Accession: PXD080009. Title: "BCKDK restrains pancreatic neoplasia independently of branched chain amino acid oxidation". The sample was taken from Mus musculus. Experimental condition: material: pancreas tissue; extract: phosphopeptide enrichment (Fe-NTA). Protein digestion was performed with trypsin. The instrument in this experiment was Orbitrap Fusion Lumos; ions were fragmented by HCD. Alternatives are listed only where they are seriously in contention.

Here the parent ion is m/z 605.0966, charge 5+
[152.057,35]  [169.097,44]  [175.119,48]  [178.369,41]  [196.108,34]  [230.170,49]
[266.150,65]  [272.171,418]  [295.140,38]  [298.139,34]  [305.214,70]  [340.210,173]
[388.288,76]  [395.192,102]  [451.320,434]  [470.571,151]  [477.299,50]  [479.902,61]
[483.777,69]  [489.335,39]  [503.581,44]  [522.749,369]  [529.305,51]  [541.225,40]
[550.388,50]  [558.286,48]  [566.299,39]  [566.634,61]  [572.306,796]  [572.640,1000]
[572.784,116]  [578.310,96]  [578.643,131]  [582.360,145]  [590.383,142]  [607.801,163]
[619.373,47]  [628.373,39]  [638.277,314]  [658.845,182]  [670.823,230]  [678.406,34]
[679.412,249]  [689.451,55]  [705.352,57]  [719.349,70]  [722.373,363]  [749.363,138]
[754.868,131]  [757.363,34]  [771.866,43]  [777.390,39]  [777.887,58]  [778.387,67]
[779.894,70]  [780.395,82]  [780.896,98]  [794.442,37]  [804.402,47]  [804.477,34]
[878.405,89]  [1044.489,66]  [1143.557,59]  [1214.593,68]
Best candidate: (tmtpro)-SHVEDGDVAGS(ph)PAVPPAEQDPMK(tmtpro)
Assignment confidence: secure
Lower-ranked matches: nothing close
Elemental formula: C114[13C]14H204N29[15N]4O46PS
Monoisotopic mass: 3020.4448 Da
Intensity explained: 39%
Bonds covered: 10 of 22
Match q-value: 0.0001
Organism: Mus musculus
Observed mass: 3020.447 Da
Residues whose order the peaks leave open: S1-H2, E4-D7, G10-V14, P15-Q19
Labelled peaks:
ion	m/z
y1	451.320
b7^2	522.749
int. PPAEQD	638.277
y3	679.412
b11-H3PO4^2	670.823
y9^2	658.845
y3^2	340.210
b9^2	607.801
y2	582.360
b13-H3PO4^2	754.868
int. PPAE	395.192
b12-H3PO4^2	719.349
tag ion	305.214
b9	1214.593
b7	1044.489
int. PPA	266.150
b8	1143.557
b2	529.305
b14-H3PO4^2	804.402
int. PAEQD	541.225
b3	628.373
y4	794.442
int. PAE	298.139